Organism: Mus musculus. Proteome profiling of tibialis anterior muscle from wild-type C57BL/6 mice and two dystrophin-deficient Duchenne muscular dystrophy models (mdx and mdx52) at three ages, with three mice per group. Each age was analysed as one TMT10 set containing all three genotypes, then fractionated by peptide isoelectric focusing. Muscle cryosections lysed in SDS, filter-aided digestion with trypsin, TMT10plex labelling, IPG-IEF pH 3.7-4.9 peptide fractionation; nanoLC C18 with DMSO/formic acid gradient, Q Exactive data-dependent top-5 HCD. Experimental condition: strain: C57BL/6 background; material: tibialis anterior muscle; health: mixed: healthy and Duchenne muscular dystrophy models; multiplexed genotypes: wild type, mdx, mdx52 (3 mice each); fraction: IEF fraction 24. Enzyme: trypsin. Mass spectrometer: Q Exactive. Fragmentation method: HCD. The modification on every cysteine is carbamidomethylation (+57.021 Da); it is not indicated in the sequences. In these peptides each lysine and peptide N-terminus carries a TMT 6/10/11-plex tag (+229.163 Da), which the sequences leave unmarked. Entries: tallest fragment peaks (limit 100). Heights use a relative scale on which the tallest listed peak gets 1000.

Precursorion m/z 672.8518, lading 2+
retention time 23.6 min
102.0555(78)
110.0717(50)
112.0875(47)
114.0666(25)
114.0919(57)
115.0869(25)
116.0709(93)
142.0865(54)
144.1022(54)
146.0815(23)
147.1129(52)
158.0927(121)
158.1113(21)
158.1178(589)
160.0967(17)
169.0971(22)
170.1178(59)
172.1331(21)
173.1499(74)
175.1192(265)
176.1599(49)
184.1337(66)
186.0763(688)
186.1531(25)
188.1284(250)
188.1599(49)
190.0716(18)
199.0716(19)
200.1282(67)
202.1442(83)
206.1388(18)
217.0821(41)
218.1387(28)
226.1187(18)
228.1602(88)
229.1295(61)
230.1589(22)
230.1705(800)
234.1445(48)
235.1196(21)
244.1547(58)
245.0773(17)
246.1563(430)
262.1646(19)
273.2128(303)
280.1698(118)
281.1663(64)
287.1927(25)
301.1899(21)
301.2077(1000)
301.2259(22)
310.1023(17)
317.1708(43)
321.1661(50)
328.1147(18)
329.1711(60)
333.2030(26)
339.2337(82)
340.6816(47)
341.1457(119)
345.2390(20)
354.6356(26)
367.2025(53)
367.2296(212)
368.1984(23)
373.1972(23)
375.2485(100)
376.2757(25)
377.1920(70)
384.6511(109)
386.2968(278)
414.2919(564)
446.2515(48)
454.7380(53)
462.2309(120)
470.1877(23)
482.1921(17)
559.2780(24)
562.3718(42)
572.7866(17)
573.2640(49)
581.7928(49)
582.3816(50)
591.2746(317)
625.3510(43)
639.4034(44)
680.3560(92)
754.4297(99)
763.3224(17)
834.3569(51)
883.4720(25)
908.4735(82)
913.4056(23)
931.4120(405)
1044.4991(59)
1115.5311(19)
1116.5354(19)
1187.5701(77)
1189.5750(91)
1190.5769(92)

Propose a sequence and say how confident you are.
AIPAGDESEAR [firm, 99%]

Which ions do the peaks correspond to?
301.2077 (b1) | 230.1705 (cleaved tag) | 414.2919 (b2) | 246.1563 (y2) | 931.4120 (y9) | 591.2746 (y5) | 273.2128 (a1) | 386.2968 (a2) | 175.1192 (y1) | 158.0927 (y1-NH3) | 462.2309 (y4) | 341.1457 (int PAGD) | 754.4297 (b6) | 102.0555 (immonium E) | 229.1295 (y2-NH3) | 1044.4991 (y10) | 834.3569 (y8) | 582.3816 (b4) | 573.2640 (y5-H2O) | 112.0875 (immonium R-NH3) | 639.4034 (b5) | 217.0821 (int ES) | 883.4720 (b7) | 470.1877 (int PAGDE) | 913.4056 (y9-H2O) | 169.0971 (int PA) | 199.0716 (int ES-H2O) | 226.1187 (int PAG) | 245.0773 (int DE) | 763.3224 (y7)

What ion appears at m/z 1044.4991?
The peak at m/z 1044.4991 is y10: the last 10 residues (IPAGDESEAR), charge 1+.

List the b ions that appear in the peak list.
b1, b2, b4, b5, b6 and b7.